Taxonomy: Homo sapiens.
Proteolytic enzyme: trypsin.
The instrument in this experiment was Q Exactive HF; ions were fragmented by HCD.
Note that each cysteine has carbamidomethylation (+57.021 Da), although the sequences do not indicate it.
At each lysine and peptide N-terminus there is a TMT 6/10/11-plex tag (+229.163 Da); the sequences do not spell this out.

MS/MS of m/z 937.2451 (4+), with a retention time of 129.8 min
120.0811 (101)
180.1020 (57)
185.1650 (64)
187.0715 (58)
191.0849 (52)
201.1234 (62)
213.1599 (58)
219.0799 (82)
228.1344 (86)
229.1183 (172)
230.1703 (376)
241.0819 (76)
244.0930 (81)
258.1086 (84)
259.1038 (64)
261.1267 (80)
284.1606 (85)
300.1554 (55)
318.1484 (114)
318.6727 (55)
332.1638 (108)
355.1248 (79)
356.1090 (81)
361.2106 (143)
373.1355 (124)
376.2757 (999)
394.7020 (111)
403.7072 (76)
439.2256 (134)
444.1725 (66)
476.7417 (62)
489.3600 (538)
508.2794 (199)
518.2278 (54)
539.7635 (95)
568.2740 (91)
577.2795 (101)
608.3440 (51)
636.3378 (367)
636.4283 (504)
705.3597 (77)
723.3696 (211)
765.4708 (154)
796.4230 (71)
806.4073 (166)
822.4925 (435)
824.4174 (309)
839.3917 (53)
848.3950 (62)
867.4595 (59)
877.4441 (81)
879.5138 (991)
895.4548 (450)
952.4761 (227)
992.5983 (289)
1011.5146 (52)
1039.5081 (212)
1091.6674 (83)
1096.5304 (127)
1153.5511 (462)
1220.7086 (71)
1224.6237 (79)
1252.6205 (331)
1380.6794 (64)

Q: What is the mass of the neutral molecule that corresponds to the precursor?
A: Take the m/z, subtract 1.00728, multiply what remains by 4, and you get 3744.951 Da.

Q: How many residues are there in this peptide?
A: Residues: 32.

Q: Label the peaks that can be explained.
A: 376.2757 y1+ | 489.3600 y2+ | 636.4283 y3+ | 765.4708 y4+ | 822.4925 y5+ | 879.5138 y6+ | 992.5983 y7+ | 1091.6674 y8+ | 1220.7086 y9+ | 361.2106 b1+ | 508.2794 b2+ | 636.3378 b3+ | 723.3696 b4+ | 824.4174 b5+ | 895.4548 b6+ | 952.4761 b7+ | 1039.5081 b8+ | 1096.5304 b9+ | 1153.5511 b10+ | 1252.6205 b11+ | 1380.6794 b12+ | 705.3597 b4-H2O+ | 806.4073 b5-H2O+ | 877.4441 b6-H2O+ | 608.3440 a3+ | 796.4230 a5+ | 867.4595 a6+ | 1011.5146 a8+ | 1224.6237 a11+ | 185.1650 LV-CO internal | 187.0715 DA internal | 191.0849 M[+15.9949]A-CO internal | 201.1234 VE-CO internal | 213.1599 LV internal | 219.0799 M[+15.9949]A internal | 228.1344 VQ internal | 229.1183 VE internal | 244.0930 GGE internal | 258.1086 QE internal | 259.1038 GSGG internal | 261.1267 LM[+15.9949] internal | 300.1554 DAL internal | 318.1484 M[+15.9949]AV internal | 332.1638 ALM[+15.9949] internal | 355.1248 QED-H2O internal | 373.1355 QED internal | 444.1725 QEDA internal | 120.0811 Imm-F | 230.1703 intact tag

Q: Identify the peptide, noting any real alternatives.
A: MFQSTAGSGGVQEDALM[+15.9949]AVSTLVEVLGGEFLK
Match probability: 99%
Competing matches: none close

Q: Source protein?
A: Importin subunit beta-1 (KPNB1, Q14974), residues 614 to 645.

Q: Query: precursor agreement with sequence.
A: By calculation the m/z is 937.2413, which means an error of +4.1 ppm.

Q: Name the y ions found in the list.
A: y1, y2, y3, y4, y5, y6, y7, y8 and y9.